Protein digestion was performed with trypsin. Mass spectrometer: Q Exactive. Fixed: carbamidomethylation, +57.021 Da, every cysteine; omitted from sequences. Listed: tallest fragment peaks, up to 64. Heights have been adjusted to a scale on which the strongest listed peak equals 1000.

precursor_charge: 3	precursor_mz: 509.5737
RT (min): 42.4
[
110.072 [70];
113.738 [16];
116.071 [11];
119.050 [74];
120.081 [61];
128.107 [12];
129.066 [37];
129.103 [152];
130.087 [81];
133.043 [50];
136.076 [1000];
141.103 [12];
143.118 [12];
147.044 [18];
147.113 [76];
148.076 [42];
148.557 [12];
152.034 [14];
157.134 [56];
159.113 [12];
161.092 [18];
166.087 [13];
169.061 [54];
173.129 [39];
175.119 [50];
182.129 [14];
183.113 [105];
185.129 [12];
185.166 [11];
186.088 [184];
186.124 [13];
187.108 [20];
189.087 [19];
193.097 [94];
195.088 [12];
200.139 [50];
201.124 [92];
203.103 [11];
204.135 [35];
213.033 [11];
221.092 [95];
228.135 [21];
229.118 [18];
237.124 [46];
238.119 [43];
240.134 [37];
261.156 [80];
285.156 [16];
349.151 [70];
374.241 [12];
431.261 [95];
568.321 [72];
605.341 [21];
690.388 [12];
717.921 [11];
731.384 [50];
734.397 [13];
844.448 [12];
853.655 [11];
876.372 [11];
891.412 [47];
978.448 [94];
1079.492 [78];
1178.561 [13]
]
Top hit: YGQVTSCYHGLGGK
Match probability: 99%
Also possible: nothing close
Chemical formula: C66H99N19O21S; Mass error: +0.6 ppm; Bonds covered: 12 of 13; Order taken from the database: Y1-G2
Fragment ions:
m/z 110.07: H immonium
m/z 129.10: y1-H2O
m/z 130.09: y1-NH3
m/z 133.04: C(cam) immonium
m/z 136.08: Y immonium
m/z 147.11: y1
m/z 161.09: int(TS-CO)
m/z 173.13: int(VT-CO)
m/z 183.11: int(VT-H2O)
m/z 186.09: int(GQ)
m/z 186.12: y2-H2O
m/z 187.11: y2-NH3
m/z 189.09: int(TS)
m/z 193.10: a2
m/z 195.09: int(HG)
m/z 200.14: int(QV-CO)
m/z 201.12: int(VT)
m/z 204.14: y2
m/z 221.09: b2
m/z 228.14: int(QV)
m/z 261.16: y3
m/z 285.16: int(GQV)
m/z 349.15: b3
m/z 374.24: y4
m/z 431.26: y5
m/z 568.32: y6
m/z 731.38: y7
m/z 891.41: y8
m/z 978.45: y9
m/z 1079.49: y10
m/z 1178.56: y11